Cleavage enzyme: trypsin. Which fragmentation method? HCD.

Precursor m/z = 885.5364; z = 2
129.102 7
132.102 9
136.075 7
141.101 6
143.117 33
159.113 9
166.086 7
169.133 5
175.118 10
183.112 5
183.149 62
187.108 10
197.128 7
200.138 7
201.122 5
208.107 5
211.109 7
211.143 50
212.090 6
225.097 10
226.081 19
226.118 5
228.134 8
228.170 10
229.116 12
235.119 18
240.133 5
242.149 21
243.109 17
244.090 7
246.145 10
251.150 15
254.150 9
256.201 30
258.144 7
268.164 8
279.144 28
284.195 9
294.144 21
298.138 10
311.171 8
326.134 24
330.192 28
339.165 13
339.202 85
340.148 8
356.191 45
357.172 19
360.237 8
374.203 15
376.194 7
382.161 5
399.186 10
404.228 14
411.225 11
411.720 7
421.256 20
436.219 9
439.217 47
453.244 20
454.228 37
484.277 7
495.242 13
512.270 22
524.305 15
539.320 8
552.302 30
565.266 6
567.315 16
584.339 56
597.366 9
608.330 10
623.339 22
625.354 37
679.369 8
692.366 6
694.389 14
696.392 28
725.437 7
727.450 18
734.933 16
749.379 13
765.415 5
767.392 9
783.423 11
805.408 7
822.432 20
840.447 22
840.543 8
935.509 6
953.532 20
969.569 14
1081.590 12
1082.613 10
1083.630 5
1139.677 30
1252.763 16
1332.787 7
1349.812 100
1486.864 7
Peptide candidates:
- [Carbamidomethyl]-LLHPLGIELPLQTLR (prob. 0.55)
- LLH[Carbamidomethyl]PLGIELPLQTLR (prob. 0.05)
Fragment ions (top candidate): 175.118 -> y1+, 727.450 -> y6+, 969.569 -> y8+, 1139.677 -> y10+, 1252.763 -> y11+, 1349.812 -> y12+, 1486.864 -> y13+, 284.195 -> b2+, 421.256 -> b3+, 1332.787 -> y12-NH3+, 734.933 -> y13-H2O++, 143.117 -> a1+, 256.201 -> a2+